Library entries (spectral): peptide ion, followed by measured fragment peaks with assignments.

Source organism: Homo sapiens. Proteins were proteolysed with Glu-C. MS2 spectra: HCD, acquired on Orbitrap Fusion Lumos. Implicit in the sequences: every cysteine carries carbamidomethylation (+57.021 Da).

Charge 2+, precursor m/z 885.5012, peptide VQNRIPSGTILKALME
1308.782 (int. 0.165) [b12 13C],
1307.782 (int. 0.118) [b12],
1197.715 (int. 0.228),
1196.713 (int. 0.218),
1180.688 (int. 0.660) [b11 13C],
1179.685 (int. 0.612) [b11],
1151.691 (int. 0.177) [a11],
1117.546 (int. 0.256),
1103.548 (int. 0.462),
1082.029 (int. 0.254),
1066.602 (int. 0.390) [b10],
1038.606 (int. 0.158) [a10],
1017.999 (int. 0.110),
1004.000 (int. 0.120),
953.518 (int. 0.176) [b9],
812.477 (int. 0.138),
746.957 (int. 0.423),
746.455 (int. 0.188) [b14++],
732.959 (int. 0.111),
690.414 (int. 1.000),
689.913 (int. 0.572) [b13++],
681.409 (int. 0.359),
680.908 (int. 0.205) [b13-H2O++],
611.363 (int. 0.267) [b5],
591.318 (int. 0.124) [y5],
590.848 (int. 0.084),
533.806 (int. 0.094) [b10++],
498.279 (int. 0.119) [b4],
477.764 (int. 0.099),
477.263 (int. 0.081) [b9++],
444.265 (int. 0.106) [internal KALM],
423.188 (int. 0.200),
279.101 (int. 0.125) [y2],
242.187 (int. 0.131) [internal LK],
239.103 (int. 0.102),
228.135 (int. 0.082) [b2],
185.092 (int. 0.098) [internal PS],
178.257 (int. 0.282),
136.076 (int. 0.142),
129.102 (int. 0.438)
Match confidence: 99%

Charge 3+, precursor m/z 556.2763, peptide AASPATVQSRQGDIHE
1153.595 (int. 0.159),
1127.543 (int. 0.091),
1069.501 (int. 0.107) [y9],
1056.543 (int. 0.097),
1040.512 (int. 0.261),
985.506 (int. 0.097),
943.459 (int. 0.127),
872.422 (int. 0.181),
762.874 (int. 0.314) [y14++],
719.358 (int. 0.802) [y13++],
710.353 (int. 0.098) [y13-H2O++],
670.832 (int. 0.845) [y12++],
662.326 (int. 0.101) [y12-H2O++ 13C],
661.827 (int. 0.099) [y12-H2O++],
645.832 (int. 0.140),
635.314 (int. 0.799) [b13++],
584.790 (int. 0.240) [y10++],
535.255 (int. 0.156) [y9++],
520.760 (int. 0.246),
508.918 (int. 0.122) [y14+++],
502.916 (int. 0.246),
479.908 (int. 1.000) [y13+++],
473.904 (int. 0.208),
430.890 (int. 0.089),
398.204 (int. 0.398) [b5],
285.120 (int. 0.449) [y2],
256.130 (int. 0.086) [internal ASP],
251.151 (int. 0.139) [internal IH],
238.119 (int. 0.230) [internal ASP-H2O],
230.114 (int. 0.238) [b3],
185.092 (int. 0.253) [internal SP],
178.251 (int. 0.100),
169.097 (int. 0.149) [internal PA],
157.097 (int. 0.223) [internal SP-CO],
148.061 (int. 0.116) [y1],
143.082 (int. 0.432) [b2],
141.102 (int. 0.140) [internal PA-CO],
129.102 (int. 0.200),
115.087 (int. 0.299) [a2],
110.071 (int. 0.389) [immonium H]
Match confidence: 99%

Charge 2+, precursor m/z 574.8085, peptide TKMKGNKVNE
919.465 (int. 0.378) [y8],
902.439 (int. 0.091) [y8-NH3],
887.510 (int. 0.156) [b8],
869.501 (int. 0.111) [b8-H2O],
788.428 (int. 0.252) [y7],
772.409 (int. 0.052),
761.483 (int. 0.283),
712.961 (int. 0.053),
660.331 (int. 0.238) [y6],
658.369 (int. 0.057),
648.908 (int. 0.085),
640.421 (int. 0.116),
639.921 (int. 0.072),
566.300 (int. 0.215) [p-NH3++],
565.803 (int. 0.095) [p-H2O++],
557.286 (int. 0.070),
524.281 (int. 0.083) [y9++],
521.793 (int. 0.064),
510.287 (int. 0.077),
508.659 (int. 0.167),
508.325 (int. 0.214),
507.991 (int. 0.388),
501.282 (int. 0.162) [b9++],
460.236 (int. 0.056) [y8++],
444.261 (int. 0.054) [b8++],
427.296 (int. 0.125),
361.190 (int. 0.122) [b3],
343.179 (int. 0.058) [b3-H2O],
262.103 (int. 0.176) [y2],
260.143 (int. 0.075) [internal KM],
245.076 (int. 0.090) [y2-NH3],
244.129 (int. 0.131),
230.150 (int. 0.257) [b2],
226.154 (int. 0.080),
212.139 (int. 0.071) [b2-H2O],
200.139 (int. 0.113),
178.259 (int. 0.201),
178.249 (int. 0.090),
129.102 (int. 1.000),
84.081 (int. 0.083) [immonium K-NH3]
Match confidence: 99%

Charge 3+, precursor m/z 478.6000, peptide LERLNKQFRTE
754.458 (int. 0.141) [b6],
680.338 (int. 0.265) [y5],
663.313 (int. 0.086) [y5-NH3],
661.317 (int. 0.096),
660.858 (int. 0.126) [y10++],
628.819 (int. 0.121),
626.362 (int. 0.114) [b5],
604.276 (int. 0.226),
583.307 (int. 0.146),
577.298 (int. 0.227),
572.278 (int. 0.185),
571.623 (int. 0.085),
552.279 (int. 0.334) [y4],
540.287 (int. 0.201),
530.746 (int. 0.115),
472.929 (int. 0.276) [p-NH3+++],
464.301 (int. 0.386),
451.268 (int. 0.311),
436.731 (int. 0.224),
421.756 (int. 0.178),
408.225 (int. 0.265),
407.758 (int. 0.099),
382.210 (int. 0.090) [b3-NH3],
371.121 (int. 0.121),
337.188 (int. 0.084),
311.172 (int. 0.168),
297.101 (int. 0.104),
240.135 (int. 0.543),
237.124 (int. 0.128),
226.119 (int. 0.110),
199.181 (int. 0.294),
181.097 (int. 0.085),
178.251 (int. 0.146),
169.097 (int. 0.149),
148.061 (int. 0.202) [y1],
136.076 (int. 0.461),
130.050 (int. 0.108) [y1-H2O],
129.102 (int. 1.000),
120.081 (int. 0.456) [immonium F],
110.071 (int. 0.090)
Match confidence: 99%

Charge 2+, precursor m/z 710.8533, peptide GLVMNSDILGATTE
830.409 (int. 0.149) [b8],
813.385 (int. 0.114) [b8-NH3],
717.326 (int. 0.068) [b7],
591.300 (int. 0.157) [y6],
555.278 (int. 0.084),
460.205 (int. 0.144) [y5-H2O],
448.151 (int. 0.092) [internal MNSD],
442.194 (int. 0.137),
430.194 (int. 0.094) [internal NSDI],
350.156 (int. 0.238) [y3],
332.146 (int. 0.157) [y3-H2O],
328.199 (int. 0.120),
314.135 (int. 0.118),
313.151 (int. 0.184),
288.120 (int. 0.124),
285.156 (int. 0.098),
285.120 (int. 0.073),
270.182 (int. 0.569) [b3],
259.093 (int. 0.191),
249.109 (int. 1.000) [y2],
241.082 (int. 0.103),
231.098 (int. 0.169) [y2-H2O],
225.160 (int. 0.148),
212.103 (int. 0.102),
203.121 (int. 0.070),
203.103 (int. 0.369) [internal TT],
200.140 (int. 0.152),
185.165 (int. 0.083),
185.092 (int. 0.094) [internal TT-H2O],
178.252 (int. 0.226),
175.108 (int. 0.140) [internal TT-CO],
171.113 (int. 0.335) [b2],
148.061 (int. 0.682) [y1],
143.118 (int. 0.270) [a2],
136.076 (int. 0.099),
130.050 (int. 0.188) [y1-H2O],
129.102 (int. 0.878),
120.081 (int. 0.273),
110.071 (int. 0.127),
102.055 (int. 0.144) [immonium E]
Match confidence: 99%